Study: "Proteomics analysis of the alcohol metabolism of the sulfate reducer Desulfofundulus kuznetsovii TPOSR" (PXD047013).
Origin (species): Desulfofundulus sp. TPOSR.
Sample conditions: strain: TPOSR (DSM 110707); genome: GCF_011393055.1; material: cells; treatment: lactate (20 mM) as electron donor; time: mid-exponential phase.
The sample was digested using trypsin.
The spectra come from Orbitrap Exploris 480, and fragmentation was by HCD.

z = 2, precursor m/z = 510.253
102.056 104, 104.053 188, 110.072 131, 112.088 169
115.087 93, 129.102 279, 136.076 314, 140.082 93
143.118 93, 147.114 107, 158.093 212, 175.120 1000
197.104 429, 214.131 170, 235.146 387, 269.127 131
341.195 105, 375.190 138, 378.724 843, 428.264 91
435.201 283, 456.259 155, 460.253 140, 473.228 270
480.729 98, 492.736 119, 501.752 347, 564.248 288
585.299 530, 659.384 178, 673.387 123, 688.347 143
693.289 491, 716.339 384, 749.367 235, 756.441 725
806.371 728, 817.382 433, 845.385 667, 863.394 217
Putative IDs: {"GRIEEMER": 0.99}
Modified residues: none | Observed mass: 1018.491 Da | Order taken from the database: G1-R2
Marked peaks:
- 175.120: y1 +R
- 435.201: y3 +ME
- 564.248: y4 +E
- 693.289: y5 +E
- 806.371: y6 +I
- 214.131: b2 +GR
- 456.259: b4 +IE
- 585.299: b5 +E
- 716.339: b6 +M
- 845.385: b7 +E
- 158.093: y1-NH3
- 473.228: y7-NH3++
- 197.104: b2-NH3
- 428.264: a4
- 688.347: a6
- 102.056: Imm-E
- 104.053: Imm-M
- 112.088: Imm-R-NH3